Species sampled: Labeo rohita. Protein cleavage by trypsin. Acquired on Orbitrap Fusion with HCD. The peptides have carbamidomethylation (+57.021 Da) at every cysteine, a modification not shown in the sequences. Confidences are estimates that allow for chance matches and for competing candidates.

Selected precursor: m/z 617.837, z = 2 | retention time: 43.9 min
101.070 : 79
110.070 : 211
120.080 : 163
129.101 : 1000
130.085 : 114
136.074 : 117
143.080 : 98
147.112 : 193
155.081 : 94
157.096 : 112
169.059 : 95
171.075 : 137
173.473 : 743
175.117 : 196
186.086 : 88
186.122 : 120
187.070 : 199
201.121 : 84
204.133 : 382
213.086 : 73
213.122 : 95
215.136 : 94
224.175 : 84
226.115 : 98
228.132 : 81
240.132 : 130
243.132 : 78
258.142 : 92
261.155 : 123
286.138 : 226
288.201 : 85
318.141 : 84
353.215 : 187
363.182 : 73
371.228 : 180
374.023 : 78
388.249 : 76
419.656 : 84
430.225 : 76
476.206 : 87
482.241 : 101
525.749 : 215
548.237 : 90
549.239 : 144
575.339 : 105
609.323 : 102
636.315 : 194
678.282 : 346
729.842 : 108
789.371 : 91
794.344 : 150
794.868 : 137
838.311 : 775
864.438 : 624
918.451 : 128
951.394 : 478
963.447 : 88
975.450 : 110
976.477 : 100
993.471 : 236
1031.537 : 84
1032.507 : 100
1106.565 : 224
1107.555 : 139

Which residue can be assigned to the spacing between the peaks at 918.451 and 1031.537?
The distance between the peaks is 113.086, which fits the residue mass of leucine or isoleucine (L/I), 113.084.

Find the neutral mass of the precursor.
1233.659 Da, i.e. (m/z − 1.00728) × 2.

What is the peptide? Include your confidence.
KLEPDYTALGK
Assignment confidence: 0.99

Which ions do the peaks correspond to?
- y1-H2O, 129.10
- y1-NH3, 130.09
- immonium Y, 136.07
- y1, 147.11
- y2-H2O, 186.12
- y2, 204.13
- b2-H2O, 224.18
- b3-H2O, 353.22
- b3, 371.23
- y4, 388.25
- precursor-NH3 2+, 609.32
- y8, 864.44
- b8, 918.45
- y9, 993.47
- b9, 1031.54
- y10, 1106.57
Probably mixed in: EGVLCEENMR/2 at m/z 618.77, with y1 175.12, b2 187.07, b3 286.14, y4 549.24, y5 678.28, y6 838.31, y7 951.39